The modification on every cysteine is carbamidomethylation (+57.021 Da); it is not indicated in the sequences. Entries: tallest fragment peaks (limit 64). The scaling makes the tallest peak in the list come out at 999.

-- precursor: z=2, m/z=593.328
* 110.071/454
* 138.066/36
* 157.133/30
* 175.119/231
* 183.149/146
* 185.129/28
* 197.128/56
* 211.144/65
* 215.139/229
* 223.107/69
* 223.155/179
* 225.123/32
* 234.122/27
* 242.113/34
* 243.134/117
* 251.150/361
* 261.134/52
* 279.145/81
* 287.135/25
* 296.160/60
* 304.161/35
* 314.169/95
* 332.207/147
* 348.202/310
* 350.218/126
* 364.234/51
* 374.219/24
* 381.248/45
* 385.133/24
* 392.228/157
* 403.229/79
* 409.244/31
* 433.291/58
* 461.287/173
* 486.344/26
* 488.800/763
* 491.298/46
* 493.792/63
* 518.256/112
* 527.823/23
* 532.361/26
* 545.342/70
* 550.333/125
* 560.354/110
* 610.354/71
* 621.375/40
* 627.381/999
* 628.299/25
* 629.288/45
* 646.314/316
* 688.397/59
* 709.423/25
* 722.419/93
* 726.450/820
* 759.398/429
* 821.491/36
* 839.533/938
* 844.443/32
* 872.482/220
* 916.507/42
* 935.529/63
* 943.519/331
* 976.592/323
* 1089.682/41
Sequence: ELALLQDVER (confidence 0.99)
Calculated monoisotopic mass: 1184.6401 Da | Matched intensity: 24% | Bond coverage: 8 of 9 | Measured neutral mass: 1184.641 Da | Stretches of unproven order: E1-L2
Peak assignments:
* 759.398 = y6
* 943.519 = y8
* 646.314 = y5
* 175.119 = y1
* 215.139 = a2
* 872.482 = y7
* 243.134 = b2
* 518.256 = y4
* 314.169 = b3
* 403.229 = y3
* 296.160 = b3-H2O
* 629.288 = y5-NH3
* 304.161 = y2
* 225.123 = b2-H2O
* 409.244 = b4-H2O
* 287.135 = y2-NH3
* 628.299 = y5-H2O

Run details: The sample was digested using trypsin. Tandem mass spectra were obtained on Orbitrap Fusion Lumos.